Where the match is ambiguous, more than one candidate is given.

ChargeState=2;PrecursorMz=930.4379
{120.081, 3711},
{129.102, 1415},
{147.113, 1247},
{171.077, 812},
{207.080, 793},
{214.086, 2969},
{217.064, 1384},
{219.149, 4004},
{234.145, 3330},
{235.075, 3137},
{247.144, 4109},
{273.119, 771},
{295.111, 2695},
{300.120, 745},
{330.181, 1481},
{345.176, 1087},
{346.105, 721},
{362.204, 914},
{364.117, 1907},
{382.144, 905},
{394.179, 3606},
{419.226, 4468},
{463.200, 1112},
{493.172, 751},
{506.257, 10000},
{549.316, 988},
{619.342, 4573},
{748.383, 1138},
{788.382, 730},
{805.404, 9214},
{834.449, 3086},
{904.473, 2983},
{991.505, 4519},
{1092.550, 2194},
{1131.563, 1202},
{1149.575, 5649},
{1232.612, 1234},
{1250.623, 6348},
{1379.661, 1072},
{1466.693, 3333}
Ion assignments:
b(12)	1250.623
y(3)	394.179
b(14)	1466.693
y(2)	234.145
y(1)-H2O	129.102
y(1)	147.113
b(12)-H2O	1232.612
y(4)-H2O	463.200
b(13)	1379.661
Top candidate: KKSQLSDTTSSSESC(cam)SK (probable)
Calculated mass: 1858.8578 Da
Error: +1.8 ppm
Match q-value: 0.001
Order not fixed by the main ion series: K1-S12

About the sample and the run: Organisms in this study: Spodoptera frugiperda and Trichoplusia ni. Recorded for this sample: strain: Sf21; material: cells; extract: tryptic peptides, high pH reversed-phase prefractionated; method: MaxQuant Andromeda peak list, HCD FTMS. The protease here was trypsin. The software merged each recognised isotope cluster into one peak at charge 1.